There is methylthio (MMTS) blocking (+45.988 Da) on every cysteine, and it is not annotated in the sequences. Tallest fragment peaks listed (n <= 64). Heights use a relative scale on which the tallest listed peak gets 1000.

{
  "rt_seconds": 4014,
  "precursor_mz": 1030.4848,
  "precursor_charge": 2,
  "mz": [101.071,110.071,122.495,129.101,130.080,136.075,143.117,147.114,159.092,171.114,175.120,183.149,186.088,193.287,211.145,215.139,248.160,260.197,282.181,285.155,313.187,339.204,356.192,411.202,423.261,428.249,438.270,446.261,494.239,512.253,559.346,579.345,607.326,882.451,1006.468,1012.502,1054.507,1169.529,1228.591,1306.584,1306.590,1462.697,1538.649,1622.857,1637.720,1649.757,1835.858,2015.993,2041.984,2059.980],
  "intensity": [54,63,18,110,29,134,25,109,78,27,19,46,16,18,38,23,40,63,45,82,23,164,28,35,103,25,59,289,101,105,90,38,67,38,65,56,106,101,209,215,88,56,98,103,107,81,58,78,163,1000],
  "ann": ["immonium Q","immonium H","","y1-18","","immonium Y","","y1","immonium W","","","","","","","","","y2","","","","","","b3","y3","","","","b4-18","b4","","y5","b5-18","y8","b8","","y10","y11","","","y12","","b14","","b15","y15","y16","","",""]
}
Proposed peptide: [Gln->pyro-Glu]-QIWTLEHDGDESSGVYLK
ID confidence: 0.99
Modified residues: cyclisation to pyroglutamate on the N-terminus
Chemical formula: C92H134N22O32
Order not fixed by the main ion series: Q1-I2, L5-E6, G9-D10, E11-S13

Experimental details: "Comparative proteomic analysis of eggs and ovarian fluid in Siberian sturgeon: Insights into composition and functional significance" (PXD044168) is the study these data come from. The biological material was derived from Acipenser baerii. Proteolysis was carried out with trypsin. Spectra from Orbitrap Exploris 480.